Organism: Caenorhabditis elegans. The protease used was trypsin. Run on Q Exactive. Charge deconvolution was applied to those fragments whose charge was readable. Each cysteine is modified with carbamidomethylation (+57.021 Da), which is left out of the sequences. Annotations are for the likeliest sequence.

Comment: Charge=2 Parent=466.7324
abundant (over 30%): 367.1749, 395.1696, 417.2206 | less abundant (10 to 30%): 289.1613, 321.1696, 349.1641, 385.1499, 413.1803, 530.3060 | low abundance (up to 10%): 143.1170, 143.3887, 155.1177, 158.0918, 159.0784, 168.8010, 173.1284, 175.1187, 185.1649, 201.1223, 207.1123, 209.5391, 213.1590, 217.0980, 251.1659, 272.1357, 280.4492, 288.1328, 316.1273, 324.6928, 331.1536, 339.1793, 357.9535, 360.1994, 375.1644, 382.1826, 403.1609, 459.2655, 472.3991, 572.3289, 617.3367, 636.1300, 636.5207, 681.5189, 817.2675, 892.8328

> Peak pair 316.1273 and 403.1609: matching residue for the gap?
Spacing 87.0336 -> serine (S), residue mass 87.0320.

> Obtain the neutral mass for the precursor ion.
931.450 Da, i.e. (m/z − 1.00728) × 2.

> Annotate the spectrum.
[(175.12, "y_1 +R"), (289.16, "y_3 +GG"), (360.20, "y_4 +A"), (417.22, "y_5 +G"), (530.31, "y_6 +L"), (617.34, "y_7 +S"), (316.13, "b_3 +[Gln->pyro-Glu]-QGF"), (403.16, "b_4 +S"), (158.09, "y_1-NH3"), (272.14, "y_3-NH3"), (385.15, "b_4-H2O"), (288.13, "a_3"), (375.16, "a_4")]

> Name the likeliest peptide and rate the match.
[Gln->pyro-Glu]-QGFSLGAGGR (confident, 99%)